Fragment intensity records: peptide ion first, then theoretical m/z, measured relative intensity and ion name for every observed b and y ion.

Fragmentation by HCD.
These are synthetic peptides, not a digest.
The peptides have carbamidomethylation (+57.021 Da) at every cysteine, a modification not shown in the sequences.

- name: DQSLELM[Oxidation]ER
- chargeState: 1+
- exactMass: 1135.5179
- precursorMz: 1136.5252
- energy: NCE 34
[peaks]
175.119   100% <y1>
244.093   19% <b2>
304.162   20% <y2>
331.125   21% <b3>
444.209   10% <b4>
564.281   16% <y4>
573.251   39% <b5>
686.336   16% <b6>
1021.498   44% <y8>

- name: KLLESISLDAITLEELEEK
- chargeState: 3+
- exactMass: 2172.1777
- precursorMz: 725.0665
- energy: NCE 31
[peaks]
147.113   10% <y1>
276.155   9% <y2>
405.198   13% <y3>
445.229   4% <y7 2+>
484.313   4% <b4>
495.753   3% <y8 2+>
500.290   12% <b9 2+>
518.282   15% <y4>
535.808   6% <b10 2+>
571.345   11% <b5>
642.874   4% <b12 2+>
647.325   20% <y5>
771.461   26% <b7>
776.367   70% <y6>
884.545   9% <b8>
889.451   47% <y7>
966.507   7% <y17 2+>
990.499   100% <y8>
999.572   22% <b9>
1070.609   53% <b10>
1103.583   16% <y9>
1174.620   5% <y10>
1183.693   11% <b11>
1289.647   5% <y11>

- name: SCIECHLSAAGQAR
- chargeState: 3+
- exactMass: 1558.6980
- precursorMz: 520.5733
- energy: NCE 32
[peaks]
175.119   7% <y1>
246.156   4% <y2>
248.070   62% <b2>
251.640   1% <y5 2+>
287.159   1% <y6 2+>
361.154   4% <b3>
374.215   2% <y3>
394.147   3% <b6 2+>
431.236   23% <y4>
450.689   2% <b7 2+>
455.746   28% <y9 2+>
490.197   1% <b4>
502.273   26% <y5>
529.723   1% <b9 2+>
535.762   37% <y10 2+>
573.310   31% <y6>
600.283   34% <y11 2+>
650.227   1% <b5>
656.825   78% <y12 2+>
660.342   100% <y7>
736.840   7% <y13 2+>
773.426   43% <y8>
787.286   3% <b6>
900.370   1% <b7>
910.485   13% <y9>
987.402   1% <b8>
1058.439   1% <b9>
1070.516   5% <y10>
1199.559   1% <y11>

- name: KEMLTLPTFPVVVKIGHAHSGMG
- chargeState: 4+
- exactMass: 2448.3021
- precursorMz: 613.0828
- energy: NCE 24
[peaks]
407.231   3% <b7 2+>
457.754   6% <b8 2+>
463.587   47% <y14 3+>
512.610   12% <y15 3+>
531.289   3% <b9 2+>
547.282   5% <y11 2+>
578.643   83% <y17 3+>
596.816   14% <y12 2+>
603.317   23% <b5>
646.351   12% <y13 2+>
694.877   100% <y14 2+>
716.401   41% <b6>
768.411   19% <y15 2+>
774.410   4% <y22 3+>
818.935   12% <y16 2+>
867.461   43% <y17 2+>
914.502   11% <b8>
1061.570   9% <b9>

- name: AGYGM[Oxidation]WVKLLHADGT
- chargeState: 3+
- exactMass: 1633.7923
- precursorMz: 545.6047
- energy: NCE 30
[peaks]
120.066   16% <y1>
129.066   50% <b2>
177.087   7% <y2>
292.129   2% <b3>
349.151   2% <b4>
363.151   9% <y4>
427.740   4% <y8 2+>
477.274   5% <y9 2+>
500.210   37% <y5>
570.314   10% <y10 2+>
613.294   19% <y6>
636.832   11% <b11 2+>
643.832   22% <y11 2+>
672.342   100% <y12 2+>
672.350   100% <b12 2+>
726.378   21% <y7>
729.864   3% <b13 2+>
753.874   62% <y13 2+>
782.385   97% <y14 2+>
854.473   36% <y8>
953.541   19% <y9>
1139.621   10% <y10>